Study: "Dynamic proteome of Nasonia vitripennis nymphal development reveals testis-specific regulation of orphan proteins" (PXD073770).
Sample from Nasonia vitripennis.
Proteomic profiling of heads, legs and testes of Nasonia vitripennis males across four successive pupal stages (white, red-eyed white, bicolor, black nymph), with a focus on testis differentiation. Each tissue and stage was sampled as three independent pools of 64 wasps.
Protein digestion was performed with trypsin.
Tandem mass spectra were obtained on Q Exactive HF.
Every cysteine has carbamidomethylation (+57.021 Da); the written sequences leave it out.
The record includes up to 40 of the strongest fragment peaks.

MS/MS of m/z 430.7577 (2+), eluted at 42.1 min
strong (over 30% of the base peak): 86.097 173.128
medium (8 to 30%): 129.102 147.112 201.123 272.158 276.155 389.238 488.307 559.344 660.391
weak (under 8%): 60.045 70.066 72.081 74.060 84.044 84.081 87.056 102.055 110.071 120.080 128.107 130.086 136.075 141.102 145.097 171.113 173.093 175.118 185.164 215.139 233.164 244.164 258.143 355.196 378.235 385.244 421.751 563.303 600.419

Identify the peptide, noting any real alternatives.
SLTAVLEK
Estimated confidence: 99%

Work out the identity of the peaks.
60.045 (a1); 72.081 (imm. V); 74.060 (imm. T); 84.044 (imm. E-H2O); 84.081 (imm. K-NH3); 86.097 (imm. L/I); 102.055 (imm. E); 129.102 (y1-H2O); 130.086 (y1-NH3); 145.097 (int TA-CO); 147.112 (y1); 171.113 (int AV); 173.093 (int TA); 173.128 (a2); 201.123 (b2); 215.139 (int LT); 258.143 (y2-H2O); 272.158 (int TAV); 276.155 (y2); 355.196 (b4-H2O); 378.235 (y7-H2O++); 385.244 (int LTAV); 389.238 (y3); 421.751 (p-H2O++); 488.307 (y4); 559.344 (y5); 660.391 (y6)

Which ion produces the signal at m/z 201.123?
At m/z 201.123: b2, corresponding to the first 2 residues (SL), charge 1+.

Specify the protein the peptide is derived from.
Dolichyl-diphosphooligosaccharide--protein glycosyltransferase subunit 2 (A0A7M7G6W1), residues 119 to 126.

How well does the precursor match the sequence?
Referenced to the computed m/z of 430.7580, the error is -0.7 ppm.

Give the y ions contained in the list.
y1, y2, y3, y4, y5 and y6.